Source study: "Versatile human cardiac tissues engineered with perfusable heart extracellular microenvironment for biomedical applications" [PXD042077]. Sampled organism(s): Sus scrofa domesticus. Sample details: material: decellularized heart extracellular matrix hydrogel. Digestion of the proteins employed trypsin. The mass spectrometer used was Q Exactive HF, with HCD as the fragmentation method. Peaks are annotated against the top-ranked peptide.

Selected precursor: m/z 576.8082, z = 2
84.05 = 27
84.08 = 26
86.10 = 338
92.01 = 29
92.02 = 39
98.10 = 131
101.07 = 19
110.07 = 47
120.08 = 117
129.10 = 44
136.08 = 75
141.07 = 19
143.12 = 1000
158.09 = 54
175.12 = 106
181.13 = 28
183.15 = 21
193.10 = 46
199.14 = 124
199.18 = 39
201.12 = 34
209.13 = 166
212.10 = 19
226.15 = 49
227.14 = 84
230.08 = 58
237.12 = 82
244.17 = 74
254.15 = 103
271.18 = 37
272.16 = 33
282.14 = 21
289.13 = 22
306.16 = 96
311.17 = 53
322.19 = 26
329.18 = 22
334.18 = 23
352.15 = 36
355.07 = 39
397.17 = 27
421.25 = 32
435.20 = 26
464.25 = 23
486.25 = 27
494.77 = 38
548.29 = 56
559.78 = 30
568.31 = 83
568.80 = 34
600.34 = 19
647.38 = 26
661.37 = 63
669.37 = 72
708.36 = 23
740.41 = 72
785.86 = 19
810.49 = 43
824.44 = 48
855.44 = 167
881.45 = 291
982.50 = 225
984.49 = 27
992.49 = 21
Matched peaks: 175.12 -> y1 +R, 306.16 -> y2 +M, 435.20 -> y3 +E, 548.29 -> y4 +L, 661.37 -> y5 +L, 824.44 -> y6 +Y, 881.45 -> y7 +G, 982.50 -> y8 +T, 272.16 -> b2 +(+57.02)-IT, 329.18 -> b3 +G, 158.09 -> y1-NH3, 289.13 -> y2-NH3, 322.19 -> y5-H2O++, 254.15 -> b2-H2O, 311.17 -> b3-H2O, 143.12 -> a1, 244.17 -> a2, 334.18 -> int(GYL), 84.05 -> immonium E-H2O, 86.10 -> immonium L/I, 136.08 -> immonium Y
Hits:
1. (+57.02)-ITGYLLEMR: 0.85
Error: +0.8 ppm; Explained intensity: 56%; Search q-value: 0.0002; Measured neutral mass: 1151.602 Da; Residues whose order the peaks leave open: none